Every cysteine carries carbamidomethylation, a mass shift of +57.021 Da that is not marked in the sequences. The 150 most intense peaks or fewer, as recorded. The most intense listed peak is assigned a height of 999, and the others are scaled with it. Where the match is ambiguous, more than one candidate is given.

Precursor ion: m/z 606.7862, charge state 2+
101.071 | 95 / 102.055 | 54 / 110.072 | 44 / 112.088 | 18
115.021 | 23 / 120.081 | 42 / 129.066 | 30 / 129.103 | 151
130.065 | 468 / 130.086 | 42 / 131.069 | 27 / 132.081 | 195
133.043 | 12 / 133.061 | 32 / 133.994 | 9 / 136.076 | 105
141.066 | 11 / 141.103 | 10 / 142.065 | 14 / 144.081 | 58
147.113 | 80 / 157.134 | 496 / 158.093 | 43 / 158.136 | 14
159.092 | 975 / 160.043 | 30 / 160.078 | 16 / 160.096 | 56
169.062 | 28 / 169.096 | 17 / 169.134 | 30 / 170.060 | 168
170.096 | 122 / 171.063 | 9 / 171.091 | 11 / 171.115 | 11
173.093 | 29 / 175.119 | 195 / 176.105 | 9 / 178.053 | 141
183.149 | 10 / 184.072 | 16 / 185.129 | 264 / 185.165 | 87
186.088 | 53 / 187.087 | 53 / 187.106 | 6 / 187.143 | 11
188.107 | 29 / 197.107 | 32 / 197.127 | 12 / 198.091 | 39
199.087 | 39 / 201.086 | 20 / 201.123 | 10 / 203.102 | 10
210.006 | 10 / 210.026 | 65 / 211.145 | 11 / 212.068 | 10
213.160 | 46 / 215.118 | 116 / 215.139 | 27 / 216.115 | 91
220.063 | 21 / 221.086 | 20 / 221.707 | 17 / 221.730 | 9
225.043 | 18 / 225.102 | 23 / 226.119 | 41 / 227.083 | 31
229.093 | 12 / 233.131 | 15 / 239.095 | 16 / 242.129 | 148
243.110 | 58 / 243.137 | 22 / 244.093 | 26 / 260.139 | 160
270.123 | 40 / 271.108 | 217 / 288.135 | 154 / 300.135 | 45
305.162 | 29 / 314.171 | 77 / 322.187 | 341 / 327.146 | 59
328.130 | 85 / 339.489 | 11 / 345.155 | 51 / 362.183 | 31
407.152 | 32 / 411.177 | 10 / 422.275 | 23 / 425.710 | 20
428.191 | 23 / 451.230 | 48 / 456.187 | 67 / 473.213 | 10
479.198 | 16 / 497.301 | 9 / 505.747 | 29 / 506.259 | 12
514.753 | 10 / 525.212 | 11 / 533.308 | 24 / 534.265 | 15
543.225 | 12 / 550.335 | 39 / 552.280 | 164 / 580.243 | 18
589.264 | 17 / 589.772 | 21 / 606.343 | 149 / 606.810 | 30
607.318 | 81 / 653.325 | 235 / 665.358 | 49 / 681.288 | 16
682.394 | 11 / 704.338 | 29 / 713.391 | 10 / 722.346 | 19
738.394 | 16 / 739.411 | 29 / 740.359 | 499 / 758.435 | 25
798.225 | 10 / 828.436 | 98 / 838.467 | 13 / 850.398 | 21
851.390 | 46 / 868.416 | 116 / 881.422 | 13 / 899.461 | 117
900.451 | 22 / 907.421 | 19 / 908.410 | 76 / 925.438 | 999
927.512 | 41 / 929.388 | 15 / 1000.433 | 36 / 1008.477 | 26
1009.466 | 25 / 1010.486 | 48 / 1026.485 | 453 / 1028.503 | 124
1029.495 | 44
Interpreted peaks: 101.07 [immonium Q]; 102.06 [immonium E]; 112.09 [immonium R-NH3]; 120.08 [immonium F]; 158.09 [y1-NH3]; 159.09 [immonium W]; 160.10 [immonium W isotope]; 175.12 [y1]; 186.09 [internal GQ]; 203.10 [internal TT]; 260.14 [a2]; 270.12 [b2-H2O]; 288.14 [b2]; 305.16 [y2-NH3]; 322.19 [y2]; 327.15 [b3-H2O]; 345.16 [b3]; 425.71 [y7-H2O^2+]; 451.23 [y3]; 456.19 [b4-NH3]; 473.21 [b4]; 534.27 [y4-H2O]; 543.23 [b5-NH3]; 552.28 [y4]; 653.33 [y5]; 722.35 [y6-H2O]; 740.36 [y6]; 850.40 [y7-H2O]; 851.39 [y7-NH3]; 868.42 [y7]; 907.42 [y8-H2O]; 908.41 [y8-NH3]; 925.44 [y8]; 1008.48 [y9-H2O]; 1009.47 [y9-NH3]; 1026.49 [y9]
Interpretation: WTGQSTTEFR - 99%
Modifications: none
Chemical formula: C53H77N15O18
Error: +0.6 ppm
Backbone bonds with an ion: 9 of 9
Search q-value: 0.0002

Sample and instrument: Proteins were proteolysed with trypsin. The spectra were recorded on Orbitrap Fusion. The software merged each recognised isotope cluster into one peak at charge 1.